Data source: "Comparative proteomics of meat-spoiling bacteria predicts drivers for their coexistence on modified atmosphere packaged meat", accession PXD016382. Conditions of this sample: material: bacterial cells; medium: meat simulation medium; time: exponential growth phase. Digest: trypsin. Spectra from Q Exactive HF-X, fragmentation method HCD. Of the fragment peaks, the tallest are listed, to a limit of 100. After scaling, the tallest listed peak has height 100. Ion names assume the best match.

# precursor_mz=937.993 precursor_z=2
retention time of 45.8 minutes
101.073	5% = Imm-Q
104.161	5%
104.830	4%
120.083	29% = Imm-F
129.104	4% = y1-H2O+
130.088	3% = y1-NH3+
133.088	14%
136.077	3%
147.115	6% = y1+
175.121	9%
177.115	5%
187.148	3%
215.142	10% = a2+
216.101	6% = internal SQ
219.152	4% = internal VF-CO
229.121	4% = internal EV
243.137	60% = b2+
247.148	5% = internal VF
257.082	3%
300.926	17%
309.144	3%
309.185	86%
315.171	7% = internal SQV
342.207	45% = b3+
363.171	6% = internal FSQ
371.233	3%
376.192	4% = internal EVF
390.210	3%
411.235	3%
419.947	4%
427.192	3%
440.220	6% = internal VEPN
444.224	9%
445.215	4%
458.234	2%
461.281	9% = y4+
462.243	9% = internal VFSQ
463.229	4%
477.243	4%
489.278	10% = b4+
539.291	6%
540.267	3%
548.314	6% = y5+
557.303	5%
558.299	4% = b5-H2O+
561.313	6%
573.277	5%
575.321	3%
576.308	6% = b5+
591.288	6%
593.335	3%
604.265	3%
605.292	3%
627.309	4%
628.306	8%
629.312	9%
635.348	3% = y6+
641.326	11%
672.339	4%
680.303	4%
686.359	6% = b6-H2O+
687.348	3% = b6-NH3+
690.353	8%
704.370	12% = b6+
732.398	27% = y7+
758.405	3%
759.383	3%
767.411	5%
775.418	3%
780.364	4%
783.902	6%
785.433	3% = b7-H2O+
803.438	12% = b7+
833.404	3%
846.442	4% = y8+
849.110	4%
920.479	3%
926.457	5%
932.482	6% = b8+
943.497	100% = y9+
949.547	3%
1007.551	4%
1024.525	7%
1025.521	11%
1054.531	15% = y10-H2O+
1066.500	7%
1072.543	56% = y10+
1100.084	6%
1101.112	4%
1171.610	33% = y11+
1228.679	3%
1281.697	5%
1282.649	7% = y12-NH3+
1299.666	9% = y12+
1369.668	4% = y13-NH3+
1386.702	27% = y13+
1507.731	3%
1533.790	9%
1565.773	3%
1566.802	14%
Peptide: IEVFSQVEPNPSSNTVK
Chance of being right: 0.99
Modified residues: none; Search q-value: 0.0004; Precursor neutral mass: 1873.971 Da